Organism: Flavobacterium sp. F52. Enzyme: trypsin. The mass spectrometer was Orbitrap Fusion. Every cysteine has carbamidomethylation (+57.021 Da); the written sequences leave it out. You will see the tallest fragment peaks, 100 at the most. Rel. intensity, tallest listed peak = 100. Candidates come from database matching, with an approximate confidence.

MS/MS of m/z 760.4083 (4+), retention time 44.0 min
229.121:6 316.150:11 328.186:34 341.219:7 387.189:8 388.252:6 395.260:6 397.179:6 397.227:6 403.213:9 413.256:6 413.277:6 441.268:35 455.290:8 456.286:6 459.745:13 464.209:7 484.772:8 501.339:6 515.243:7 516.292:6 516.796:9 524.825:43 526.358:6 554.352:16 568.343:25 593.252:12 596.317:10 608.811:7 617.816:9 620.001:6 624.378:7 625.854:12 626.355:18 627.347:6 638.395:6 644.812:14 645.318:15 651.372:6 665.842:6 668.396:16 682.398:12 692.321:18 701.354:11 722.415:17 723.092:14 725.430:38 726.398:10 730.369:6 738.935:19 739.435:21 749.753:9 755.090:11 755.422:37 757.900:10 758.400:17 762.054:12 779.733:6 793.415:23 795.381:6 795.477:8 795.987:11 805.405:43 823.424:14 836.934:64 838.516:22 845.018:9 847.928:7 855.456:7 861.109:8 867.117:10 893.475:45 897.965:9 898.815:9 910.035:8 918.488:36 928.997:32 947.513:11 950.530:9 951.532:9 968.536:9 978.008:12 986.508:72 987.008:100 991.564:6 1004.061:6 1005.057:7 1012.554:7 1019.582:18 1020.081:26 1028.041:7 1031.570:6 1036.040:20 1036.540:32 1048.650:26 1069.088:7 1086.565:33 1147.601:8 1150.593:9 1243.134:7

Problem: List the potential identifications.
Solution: LDVLLNAQTVDALSALIHEDNAYNIGKK, probability 0.99

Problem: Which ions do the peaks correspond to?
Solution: 316.15 TVD internal, 328.19 b(3), 341.22 LLN internal, 387.19 TVDA internal, 397.23 y(7)^2, 413.28 a(4), 441.27 b(4), 526.36 a(5), 554.35 b(5), 644.81 y(11)^2, 645.32 y(11)^2 isotope, 651.37 b(6)-NH3, 668.40 b(6), 701.35 y(12)^2, 722.42 y(6), 739.44 b(7), 757.90 y(13)^2, 758.40 y(13)^2 isotope, 793.42 y(14)^2, 836.93 y(15)^2, 893.48 y(16)^2, 929.00 y(17)^2, 950.53 b(9)-H2O, 951.53 b(9)-H2O isotope, 968.54 b(9), 986.51 y(18)^2, 987.01 y(18)^2 isotope, 1036.04 y(19)^2, 1036.54 y(19)^2 isotope, 1086.57 y(20)^2, 1150.59 y(21)^2, 1243.13 y(23)^2
Probably mixed in: DKGYEVLLLDSPIISHLIQK, 3+, precursor 761.10. Ions: 388.25 y(3), 464.21 b(4), 501.34 y(4), 593.25 b(5), 638.40 y(5), 692.32 b(6), 725.43 y(6), 805.41 b(7), 838.52 y(7), 918.49 b(8), 1031.57 b(9), 1048.65 y(9)